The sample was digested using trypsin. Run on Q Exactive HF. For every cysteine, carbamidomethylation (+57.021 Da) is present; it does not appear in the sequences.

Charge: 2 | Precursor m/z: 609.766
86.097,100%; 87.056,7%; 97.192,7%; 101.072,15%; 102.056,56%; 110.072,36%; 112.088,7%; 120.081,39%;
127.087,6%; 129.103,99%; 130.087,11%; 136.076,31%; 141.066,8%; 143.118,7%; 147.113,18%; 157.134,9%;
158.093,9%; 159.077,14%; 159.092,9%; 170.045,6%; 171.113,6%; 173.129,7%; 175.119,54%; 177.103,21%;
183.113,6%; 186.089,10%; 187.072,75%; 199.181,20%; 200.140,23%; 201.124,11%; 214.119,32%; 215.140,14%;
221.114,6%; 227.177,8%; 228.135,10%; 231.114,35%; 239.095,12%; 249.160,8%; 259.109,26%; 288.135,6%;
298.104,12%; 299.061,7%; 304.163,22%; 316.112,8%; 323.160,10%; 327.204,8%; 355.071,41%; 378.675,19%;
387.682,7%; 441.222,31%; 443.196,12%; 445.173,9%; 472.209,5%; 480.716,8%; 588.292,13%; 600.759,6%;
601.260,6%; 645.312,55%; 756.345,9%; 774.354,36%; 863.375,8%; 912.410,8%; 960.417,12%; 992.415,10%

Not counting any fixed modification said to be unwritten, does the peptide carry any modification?
Yes. What should be reported: cyclisation to pyroglutamate on the N-terminus.

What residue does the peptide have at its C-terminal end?
R (arginine).

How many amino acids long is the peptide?
Number of residues: 10.

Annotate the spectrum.
m/z 175.12: y1
m/z 304.16: y2
m/z 441.22: y3
m/z 588.29: y4
m/z 645.31: y5
m/z 323.16: y5++
m/z 774.35: y6
m/z 387.68: y6++
m/z 960.42: y8
m/z 480.72: y8++
m/z 259.11: b2
m/z 445.17: b4
m/z 158.09: y1-NH3
m/z 756.35: y6-H2O
m/z 378.68: y6-H2O++
m/z 443.20: y7-H2O++
m/z 231.11: a2
m/z 288.14: a3
m/z 600.76: precursor-H2O++
m/z 101.07: immonium Q
m/z 102.06: immonium E
m/z 110.07: immonium H
m/z 112.09: immonium R-NH3
m/z 120.08: immonium F
m/z 601.26: precursor-H2O++ 13C

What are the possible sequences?
[Gln->pyro-Glu]-QFGEEGFHER
Certainty: 0.99
Could also be: none in contention

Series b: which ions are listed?
b2 and b4.

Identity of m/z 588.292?
The signal at m/z 588.292 is annotated y4: the last 4 residues (FHER), charge 1+.